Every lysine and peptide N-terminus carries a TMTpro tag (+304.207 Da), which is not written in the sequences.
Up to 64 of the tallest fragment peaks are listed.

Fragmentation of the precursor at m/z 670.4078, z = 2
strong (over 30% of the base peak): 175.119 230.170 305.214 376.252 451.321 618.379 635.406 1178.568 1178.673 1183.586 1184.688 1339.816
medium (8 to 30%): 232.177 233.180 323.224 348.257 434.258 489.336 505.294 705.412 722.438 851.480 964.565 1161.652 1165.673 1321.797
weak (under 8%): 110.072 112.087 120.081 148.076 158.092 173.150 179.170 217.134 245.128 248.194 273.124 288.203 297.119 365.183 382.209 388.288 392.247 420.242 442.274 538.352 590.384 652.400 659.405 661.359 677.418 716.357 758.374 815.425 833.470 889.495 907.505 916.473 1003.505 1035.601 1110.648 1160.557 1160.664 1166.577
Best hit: AIESPSK
Match confidence: 0.98
Modified residues: only the fixed ones | Share of listed intensity explained: 44% | Backbone bonds with an ion: 6 of 6 | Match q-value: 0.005 | Protein's organism: Homo sapiens | Order not fixed by the main ion series: none
Labelled peaks:
mz,ion
305.214,intact tag
348.257,a(1)
376.252,b(1)
451.321,y(1)
489.336,b(2)
538.352,y(2)
590.384,a(3)
618.379,b(3)
635.406,y(3)
677.418,a(4)
705.412,b(4)
722.438,y(4)
833.470,y(5)-H2O
851.480,y(5)
889.495,b(6)
964.565,y(6)
1339.816,parent

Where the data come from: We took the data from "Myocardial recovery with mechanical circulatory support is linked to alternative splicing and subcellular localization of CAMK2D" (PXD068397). The biological material was derived from Homo sapiens. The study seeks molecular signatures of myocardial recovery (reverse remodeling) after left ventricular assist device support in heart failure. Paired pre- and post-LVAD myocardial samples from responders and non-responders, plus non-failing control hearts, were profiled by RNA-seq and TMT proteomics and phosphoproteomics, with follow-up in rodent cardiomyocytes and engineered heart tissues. The peptides result from digestion with trypsin. The mass spectrometer was Q Exactive HF-X. Peaks come from MaxQuant's processed lists, in which most multiply charged fragments are given as 1+.